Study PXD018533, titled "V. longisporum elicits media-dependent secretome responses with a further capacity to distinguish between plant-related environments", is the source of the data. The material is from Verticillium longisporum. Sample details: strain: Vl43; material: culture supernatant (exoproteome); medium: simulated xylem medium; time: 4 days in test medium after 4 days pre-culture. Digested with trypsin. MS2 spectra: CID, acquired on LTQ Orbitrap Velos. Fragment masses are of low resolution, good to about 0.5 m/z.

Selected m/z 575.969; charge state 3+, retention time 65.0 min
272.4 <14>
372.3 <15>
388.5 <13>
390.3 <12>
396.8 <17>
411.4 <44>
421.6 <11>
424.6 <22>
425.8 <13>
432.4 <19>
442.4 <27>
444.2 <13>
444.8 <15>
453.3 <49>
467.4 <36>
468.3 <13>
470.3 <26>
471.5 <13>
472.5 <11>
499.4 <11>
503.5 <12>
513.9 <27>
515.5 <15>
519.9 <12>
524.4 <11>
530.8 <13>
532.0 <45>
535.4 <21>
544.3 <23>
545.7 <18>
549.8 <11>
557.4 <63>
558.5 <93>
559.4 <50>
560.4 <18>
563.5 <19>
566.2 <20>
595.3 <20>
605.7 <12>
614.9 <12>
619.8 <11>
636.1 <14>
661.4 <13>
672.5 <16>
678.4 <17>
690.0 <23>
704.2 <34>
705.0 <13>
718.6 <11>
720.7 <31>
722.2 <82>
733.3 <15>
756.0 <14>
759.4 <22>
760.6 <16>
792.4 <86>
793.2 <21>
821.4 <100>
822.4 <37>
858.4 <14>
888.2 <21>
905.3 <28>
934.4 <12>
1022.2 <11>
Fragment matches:
y6: 678.4
y7 +N: 792.4
y7^2: 396.8
y8 +I: 905.3
y8^2: 453.3
b6: 722.2
b7 +V: 821.4
b7^2: 411.4
b8 +I: 934.4
b8^2: 467.4
b12^2: 704.2
y7 13C: 793.2
b7 13C: 822.4
Shortlist:
- FAQIVYVINDMLGDK (0.99)
Mods: none | Chemical formula: C79H124N18O23S | Precursor neutral mass: 1724.885 Da